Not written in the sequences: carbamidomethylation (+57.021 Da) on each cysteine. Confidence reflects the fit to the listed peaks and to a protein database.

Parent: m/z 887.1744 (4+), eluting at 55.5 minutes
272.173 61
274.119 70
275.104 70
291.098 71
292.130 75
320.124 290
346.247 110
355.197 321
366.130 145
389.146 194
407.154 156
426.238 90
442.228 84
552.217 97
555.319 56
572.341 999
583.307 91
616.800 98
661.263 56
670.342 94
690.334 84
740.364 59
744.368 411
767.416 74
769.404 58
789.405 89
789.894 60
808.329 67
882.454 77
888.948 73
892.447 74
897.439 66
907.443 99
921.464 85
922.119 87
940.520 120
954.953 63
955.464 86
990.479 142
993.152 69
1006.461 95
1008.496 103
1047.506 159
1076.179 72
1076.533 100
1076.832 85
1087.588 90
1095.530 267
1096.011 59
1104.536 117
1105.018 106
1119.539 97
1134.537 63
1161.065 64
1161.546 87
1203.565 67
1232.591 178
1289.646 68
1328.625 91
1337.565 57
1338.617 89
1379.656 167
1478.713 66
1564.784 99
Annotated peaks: y3 346.247 | y5 572.341 | y8 907.443 | y9 1008.496 | y10 1095.530 | y11 1232.591 | y11++ 616.800 | y12 1379.656 | y12++ 690.334 | y13 1478.713 | y14++ 789.405 | y16++ 897.439 | y17++ 954.953 | y18++ 990.479 | y20++ 1104.536 | y21++ 1161.065 | y23++ 1289.646 | y24+++ 892.447 | y25+++ 921.464 | y29+++ 1076.179 | b3 320.124 | b4 407.154 | b12 1338.617 | y5-NH3 555.319 | y6-NH3 670.342 | y20-NH3++ 1096.011 | b4-H2O 389.146 | b5-H2O 552.217 | a3 292.130 | PEK internal 355.197 | SYD internal 366.130 | PEKA internal 426.238 | SPEK internal 442.228 | PEKID internal 583.307
Match: DGFSYDVSPEKIDLADTDVVFHSTYGDPEKAK, probability 99%
Formula: C158H233N37O56
Calculated mass: 3544.6522 Da
Cleavages seen: 19 of 31
Neutral mass: 3544.668 Da
Order not fixed by the main ion series: D1-F3, Y5-V7, E10-K11, D13-L14, T17-D18, Y25-D27, P28-E29, K30-K32

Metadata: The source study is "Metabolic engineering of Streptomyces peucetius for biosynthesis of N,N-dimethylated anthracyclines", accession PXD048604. This sample is of Streptomyces peucetius subsp. caesius origin. Digestion protease: trypsin. Instrument used: Q Exactive HF. Fragmentation used: HCD.